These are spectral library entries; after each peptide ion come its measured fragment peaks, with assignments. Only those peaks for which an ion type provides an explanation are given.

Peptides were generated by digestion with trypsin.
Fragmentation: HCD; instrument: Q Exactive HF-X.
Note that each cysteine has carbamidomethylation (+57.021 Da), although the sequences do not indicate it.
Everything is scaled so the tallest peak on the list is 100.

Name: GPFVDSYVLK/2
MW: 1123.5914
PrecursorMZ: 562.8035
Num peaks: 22
84.081 26 imm. K-NH3
86.097 51 imm. L/I
120.081 61 imm. F
127.087 76 a2
129.103 41 y1-H2O
130.087 11 y1-NH3
136.076 30 imm. Y
147.113 21 y1
155.082 100 b2
260.197 19 y2
274.155 13 a3
302.150 32 b3
348.118 5 DSY-H2O internal
359.267 7 y3
366.130 9 DSY internal
465.199 13 VDSY internal
516.250 5 b5
534.290 9 y9++
609.360 11 y5
724.388 35 y6
823.456 30 y7
970.526 23 y8
How sure: 99%

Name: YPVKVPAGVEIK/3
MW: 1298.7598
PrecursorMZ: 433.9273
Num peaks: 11
129.103 47 y1-H2O
130.087 12 y1-NH3
136.076 100 imm. Y
147.113 31 y1
260.197 14 y2
357.215 12 y7++
379.574 14 y11+++
545.331 12 y5
616.369 7 y6
713.420 30 y7
812.487 7 y8
How sure: 99%